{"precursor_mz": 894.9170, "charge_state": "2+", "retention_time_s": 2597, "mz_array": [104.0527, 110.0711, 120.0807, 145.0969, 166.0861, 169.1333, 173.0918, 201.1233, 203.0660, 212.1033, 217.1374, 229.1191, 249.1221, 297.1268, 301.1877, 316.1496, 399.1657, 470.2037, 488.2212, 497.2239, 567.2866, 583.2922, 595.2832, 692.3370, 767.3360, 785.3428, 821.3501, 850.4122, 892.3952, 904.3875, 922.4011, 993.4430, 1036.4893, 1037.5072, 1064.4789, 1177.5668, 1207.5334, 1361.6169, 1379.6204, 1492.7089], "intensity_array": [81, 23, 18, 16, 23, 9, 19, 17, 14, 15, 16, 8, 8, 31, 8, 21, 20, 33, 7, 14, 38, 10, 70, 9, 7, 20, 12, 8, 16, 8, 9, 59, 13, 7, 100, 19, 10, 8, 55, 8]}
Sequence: ATGVEHPWDAISDLMF (firm)
Calculated mass: 1787.8189 Da; Error: +0.3 ppm; Bond coverage: 9 of 15; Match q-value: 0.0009; Measured neutral mass: 1787.819 Da
Peak labels:
- imm M, 104.0527
- imm H, 110.0711
- imm F, 120.0807
- a2, 145.0969
- y1, 166.0861
- b2, 173.0918
- internal IS, 201.1233
- internal SD, 203.0660
- b3-18, 212.1033
- internal VE, 229.1191
- y2, 297.1268
- internal ISD, 316.1496
- internal PWD, 399.1657
- internal PWDA, 470.2037
- b9-18(2+), 488.2212
- b9(2+), 497.2239
- a6, 567.2866
- b6, 595.2832
- b7, 692.3370
- b9, 993.4430
- a10, 1036.4893
- b10, 1064.4789
- b11, 1177.5668
- b13-18, 1361.6169
- b13, 1379.6204
- b14, 1492.7089

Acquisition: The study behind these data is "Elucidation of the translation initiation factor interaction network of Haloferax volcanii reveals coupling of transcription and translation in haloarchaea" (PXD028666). The specimen is from Haloferax volcanii. Sample conditions: material: cytoplasmic extract, nickel affinity eluate; extract: His6-tag co-affinity isolation, tryptic digest. Digestion of the proteins employed trypsin. Note that the data were acquired on LTQ Orbitrap Velos with HCD fragmentation.